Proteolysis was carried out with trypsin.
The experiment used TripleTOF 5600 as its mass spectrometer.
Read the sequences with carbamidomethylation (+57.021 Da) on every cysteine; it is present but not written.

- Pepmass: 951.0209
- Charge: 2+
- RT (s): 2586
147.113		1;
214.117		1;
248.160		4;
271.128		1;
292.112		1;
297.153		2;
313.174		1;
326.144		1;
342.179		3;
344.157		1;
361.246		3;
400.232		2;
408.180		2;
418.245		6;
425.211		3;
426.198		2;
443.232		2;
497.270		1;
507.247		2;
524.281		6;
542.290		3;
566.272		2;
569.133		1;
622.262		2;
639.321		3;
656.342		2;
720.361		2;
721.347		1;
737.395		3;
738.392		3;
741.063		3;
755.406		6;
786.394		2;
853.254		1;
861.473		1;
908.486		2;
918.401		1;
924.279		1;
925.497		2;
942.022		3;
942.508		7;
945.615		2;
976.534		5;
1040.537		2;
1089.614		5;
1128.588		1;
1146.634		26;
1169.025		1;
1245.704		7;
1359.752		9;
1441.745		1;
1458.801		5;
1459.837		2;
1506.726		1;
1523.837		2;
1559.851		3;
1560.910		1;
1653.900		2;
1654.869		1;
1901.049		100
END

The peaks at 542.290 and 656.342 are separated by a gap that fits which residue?
The separation is 114.052, consistent with asparagine (N) at residue mass 114.043.

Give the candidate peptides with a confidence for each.
VNGATVNVGIDTSNVVITK
Match confidence: 0.99

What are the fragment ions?
147.11 y(1); 214.12 b(2); 248.16 y(2); 342.18 b(4); 344.16 int(NGAT); 361.25 y(3); 425.21 b(5)-H2O; 426.20 b(5)-NH3; 443.23 b(5); 524.28 b(6)-H2O; 542.29 b(6); 639.32 b(7)-NH3; 656.34 b(7); 737.40 b(8)-H2O; 738.39 b(8)-NH3; 755.41 b(8); 908.49 b(10)-NH3; 925.50 b(10); 942.02 precursor-H2O^2+; 942.51 precursor-NH3^2+; 976.53 y(9); 1040.54 b(11); 1089.61 y(10); 1146.63 y(11); 1245.70 y(12); 1359.75 y(13); 1441.75 b(15); 1458.80 y(14); 1559.85 y(15); 1653.90 b(17)

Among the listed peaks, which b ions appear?
b2, b4, b5, b6, b7, b8, b10, b11, b15 and b17.

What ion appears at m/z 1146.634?
At m/z 1146.634: y(11), corresponding to the last 11 residues (GIDTSNVVITK), charge 1+.

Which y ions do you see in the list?
y1, y2, y3, y9, y10, y11, y12, y13, y14 and y15.

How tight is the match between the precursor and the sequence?
Calculation gives m/z 951.0206, hence an error of +0.4 ppm.